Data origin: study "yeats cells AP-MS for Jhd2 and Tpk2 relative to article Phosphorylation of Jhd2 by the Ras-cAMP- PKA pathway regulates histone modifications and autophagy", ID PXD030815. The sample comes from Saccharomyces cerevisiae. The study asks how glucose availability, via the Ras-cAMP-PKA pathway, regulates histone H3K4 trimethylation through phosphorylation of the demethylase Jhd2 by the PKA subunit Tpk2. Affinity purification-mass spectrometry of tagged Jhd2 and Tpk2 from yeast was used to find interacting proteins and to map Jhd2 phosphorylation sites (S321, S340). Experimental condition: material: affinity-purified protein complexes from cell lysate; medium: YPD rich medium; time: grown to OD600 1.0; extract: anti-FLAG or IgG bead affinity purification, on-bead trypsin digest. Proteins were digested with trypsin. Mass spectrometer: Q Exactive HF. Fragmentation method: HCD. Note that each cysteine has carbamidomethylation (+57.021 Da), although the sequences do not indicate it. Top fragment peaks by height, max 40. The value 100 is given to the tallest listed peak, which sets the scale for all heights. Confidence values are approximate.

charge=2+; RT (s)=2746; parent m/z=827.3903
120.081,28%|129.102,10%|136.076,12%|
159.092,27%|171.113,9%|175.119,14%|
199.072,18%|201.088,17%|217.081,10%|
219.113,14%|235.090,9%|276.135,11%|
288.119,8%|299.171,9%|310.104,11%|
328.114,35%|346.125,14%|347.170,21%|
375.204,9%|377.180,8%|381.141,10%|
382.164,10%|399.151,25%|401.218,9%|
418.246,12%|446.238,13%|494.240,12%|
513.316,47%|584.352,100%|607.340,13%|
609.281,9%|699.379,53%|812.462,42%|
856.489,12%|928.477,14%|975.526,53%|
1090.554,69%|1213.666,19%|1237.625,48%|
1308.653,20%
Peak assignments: 175.119 (y1) | 513.316 (y4) | 584.352 (y5) | 699.379 (y6) | 812.462 (y7) | 975.526 (y8) | 1090.554 (y9) | 1237.625 (y10) | 1308.653 (y11) | 217.081 (b2) | 346.125 (b3) | 199.072 (b2-H2O) | 328.114 (b3-H2O) | 399.151 (b4-H2O) | 201.088 (internal EA) | 219.113 (internal AF) | 288.119 (internal SEA) | 120.081 (immonium F) | 136.076 (immonium Y)
Ranked matches:
#1 ESEAFDYLDAPIQR (0.99)
Mods: none
Formula: C73H108N18O26
Mass error: -1.3 ppm
Share of listed intensity explained: 71%
Bond coverage: 10 of 13
Organism: Saccharomyces cerevisiae
Measured neutral mass: 1652.766 Da
Residues the ladder does not order: E1-S2, P11-Q13